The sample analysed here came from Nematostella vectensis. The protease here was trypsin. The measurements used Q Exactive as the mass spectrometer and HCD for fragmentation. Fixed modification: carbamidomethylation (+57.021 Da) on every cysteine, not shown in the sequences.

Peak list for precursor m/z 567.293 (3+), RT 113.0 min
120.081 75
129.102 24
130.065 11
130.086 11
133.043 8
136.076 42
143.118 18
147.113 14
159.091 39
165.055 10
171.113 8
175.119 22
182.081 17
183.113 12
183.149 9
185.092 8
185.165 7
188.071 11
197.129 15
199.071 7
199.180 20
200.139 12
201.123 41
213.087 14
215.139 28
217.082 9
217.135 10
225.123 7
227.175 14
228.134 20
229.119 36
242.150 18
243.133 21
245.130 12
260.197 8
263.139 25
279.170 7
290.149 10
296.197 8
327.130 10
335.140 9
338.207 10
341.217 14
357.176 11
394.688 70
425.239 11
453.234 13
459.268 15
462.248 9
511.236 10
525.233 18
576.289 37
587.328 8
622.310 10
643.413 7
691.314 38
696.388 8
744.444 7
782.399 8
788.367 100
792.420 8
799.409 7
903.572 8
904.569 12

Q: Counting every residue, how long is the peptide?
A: The peptide is 14 residues long.

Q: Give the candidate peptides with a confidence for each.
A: LLNLESELPDNWTR (confidence 99%)

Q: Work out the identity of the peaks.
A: 175.119 is y1, 462.248 is y3, 576.289 is y4, 691.314 is y5, 788.367 is y6, 394.688 is y6++, 227.175 is b2, 341.217 is b3, 799.409 is b7, 782.399 is b7-NH3, 199.180 is a2, 327.130 is PDN internal, 357.176 is NLE internal, 159.091 is imm(W)

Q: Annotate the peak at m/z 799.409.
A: It is b7 at m/z 799.409: the first 7 residues (LLNLESE), charge 1+.

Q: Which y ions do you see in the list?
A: y1, y3, y4, y5 and y6.

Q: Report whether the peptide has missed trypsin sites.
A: No missed sites.